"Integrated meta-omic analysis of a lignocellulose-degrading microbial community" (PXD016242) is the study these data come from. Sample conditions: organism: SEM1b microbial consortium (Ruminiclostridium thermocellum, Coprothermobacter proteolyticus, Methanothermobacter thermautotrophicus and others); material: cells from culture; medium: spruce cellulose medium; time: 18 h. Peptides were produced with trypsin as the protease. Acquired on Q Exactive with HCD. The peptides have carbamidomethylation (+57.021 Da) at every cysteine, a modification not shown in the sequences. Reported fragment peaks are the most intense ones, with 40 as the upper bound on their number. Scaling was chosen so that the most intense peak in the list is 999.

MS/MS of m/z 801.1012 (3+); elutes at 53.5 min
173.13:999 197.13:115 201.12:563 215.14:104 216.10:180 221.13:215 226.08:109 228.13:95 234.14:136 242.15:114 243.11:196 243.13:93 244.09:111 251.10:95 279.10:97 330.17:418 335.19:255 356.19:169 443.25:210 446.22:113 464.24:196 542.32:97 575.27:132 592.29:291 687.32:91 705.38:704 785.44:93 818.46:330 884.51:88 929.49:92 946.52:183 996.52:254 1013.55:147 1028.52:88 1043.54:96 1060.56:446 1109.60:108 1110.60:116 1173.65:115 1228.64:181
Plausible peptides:
1. TVQ[Deamidated]IVKDVESQINQILQETSK | 99%
Precursor error: +2.9 ppm; Matched intensity: 86%; Protein: Extracellular solute-binding protein family 1 (Cthe_1020, A3DE73); Location: 439-459; Taxon: Acetivibrio thermocellus
Peak identities:
173.13 999 a2
197.13 115 ?
201.12 563 b2
215.14 104 int(Q[Deamidated]I-CO)
216.10 180 int(SQ)
221.13 215 ?
226.08 109 ?
228.13 95 int(IN)
234.14 136 y2
242.15 114 int(QI)
243.11 196 int(NQ)
243.13 93 int(Q[Deamidated]I)
244.09 111 ?
251.10 95 ?
279.10 97 ?
330.17 418 b3
335.19 255 y3
356.19 169 int(QIN)
443.25 210 b4
446.22 113 y4-H2O
464.24 196 y4
542.32 97 b5
575.27 132 y5-NH3
592.29 291 y5
687.32 91 ?
705.38 704 y6
785.44 93 b7
818.46 330 y7
884.51 88 b8
929.49 92 y8-NH3
946.52 183 y8
996.52 254 b9-NH3
1013.55 147 b9
1028.52 88 ?
1043.54 96 y9-NH3
1060.56 446 y9
1109.60 108 ?
1110.60 116 ?
1173.65 115 y10
1228.64 181 b11